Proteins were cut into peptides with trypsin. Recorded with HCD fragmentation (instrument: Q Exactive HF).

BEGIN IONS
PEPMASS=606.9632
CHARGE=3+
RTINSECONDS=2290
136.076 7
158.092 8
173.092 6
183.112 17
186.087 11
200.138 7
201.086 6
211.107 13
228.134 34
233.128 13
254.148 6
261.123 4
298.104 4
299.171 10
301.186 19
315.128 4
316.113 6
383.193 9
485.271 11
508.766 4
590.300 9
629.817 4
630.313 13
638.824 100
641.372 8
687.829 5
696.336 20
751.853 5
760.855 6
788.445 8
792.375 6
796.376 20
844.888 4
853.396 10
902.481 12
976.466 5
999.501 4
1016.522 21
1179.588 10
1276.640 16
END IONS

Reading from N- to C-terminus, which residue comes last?
That is lysine (K).

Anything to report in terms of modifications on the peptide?
Nope.

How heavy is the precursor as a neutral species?
The value is 1817.868 Da, the product of (m/z − 1.00728) and 3.

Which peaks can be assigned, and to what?
  301.186 y3 +PGK
  485.271 y5 +PS
  641.372 y6 +R
  788.445 y7 +F
  902.481 y8 +N
  1016.522 y9 +N
  508.766 y9^2
  1179.588 y10 +Y
  590.300 y10^2
  1276.640 y11 +P
  638.824 y11^2
  696.336 y12^2 +D
  760.855 y13^2 +E
  796.376 y14^2 +A
  853.396 y15^2 +N
  228.134 b2 +IN
  299.171 b3 +A
  999.501 y9-NH3
  629.817 y11-H2O^2
  630.313 y11-NH3^2
  687.829 y12-NH3^2
  751.853 y13-H2O^2
  844.888 y15-NH3^2
  211.107 b2-NH3
  200.138 a2
  158.092 int(NA-CO)
  173.092 int(AE-CO)
  186.087 int(NA)
  201.086 int(AE)
  233.128 int(PY-CO)
  261.123 int(PY)
  298.104 int(AED-H2O)
  315.128 int(NAE)
  316.113 int(AED)
  792.375 int(PYNNFR)
  136.076 Y immonium

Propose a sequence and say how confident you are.
INAEDPYNNFRPSPGK
Assignment confidence: 99%

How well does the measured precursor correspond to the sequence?
The deviation from the calculated m/z of 606.9638 is -1.0 ppm.